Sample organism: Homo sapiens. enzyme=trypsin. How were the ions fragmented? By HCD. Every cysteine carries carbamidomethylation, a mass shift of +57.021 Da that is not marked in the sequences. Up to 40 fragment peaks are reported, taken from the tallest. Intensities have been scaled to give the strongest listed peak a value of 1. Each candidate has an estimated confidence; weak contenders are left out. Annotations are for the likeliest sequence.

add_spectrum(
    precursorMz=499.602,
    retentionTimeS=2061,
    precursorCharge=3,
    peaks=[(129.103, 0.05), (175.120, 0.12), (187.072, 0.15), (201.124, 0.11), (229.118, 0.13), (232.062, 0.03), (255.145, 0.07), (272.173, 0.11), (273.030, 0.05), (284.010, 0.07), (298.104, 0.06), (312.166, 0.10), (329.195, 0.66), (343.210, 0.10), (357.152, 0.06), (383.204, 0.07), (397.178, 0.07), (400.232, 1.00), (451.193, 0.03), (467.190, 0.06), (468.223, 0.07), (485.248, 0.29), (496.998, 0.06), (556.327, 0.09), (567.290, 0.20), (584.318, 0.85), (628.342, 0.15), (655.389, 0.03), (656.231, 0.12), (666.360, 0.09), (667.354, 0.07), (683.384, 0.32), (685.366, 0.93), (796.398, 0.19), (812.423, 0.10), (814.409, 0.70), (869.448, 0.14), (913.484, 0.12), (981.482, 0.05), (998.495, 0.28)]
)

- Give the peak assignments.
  {"y1": 175.120, "y2": 272.173, "y3": 329.195, "y4": 400.232, "y6": 628.342, "y7": 685.366, "y8": 814.409, "y9": 913.484, "b5": 485.248, "b6": 584.318, "b7": 683.384, "b8": 812.423, "b9": 869.448, "b10": 998.495, "y2-NH3": 255.145, "y3-NH3": 312.166, "y4-NH3": 383.204, "y7-H2O": 667.354, "y8-H2O": 796.398, "b5-NH3": 468.223, "b6-NH3": 567.290, "b7-NH3": 666.360, "a7": 655.389, "EG internal": 187.072, "VE-CO internal": 201.124, "VE internal": 229.118, "NNGA internal": 357.152}

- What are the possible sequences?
  KNNGAVVEGEVAGPR
Confidence: 0.99
Other candidates: none in contention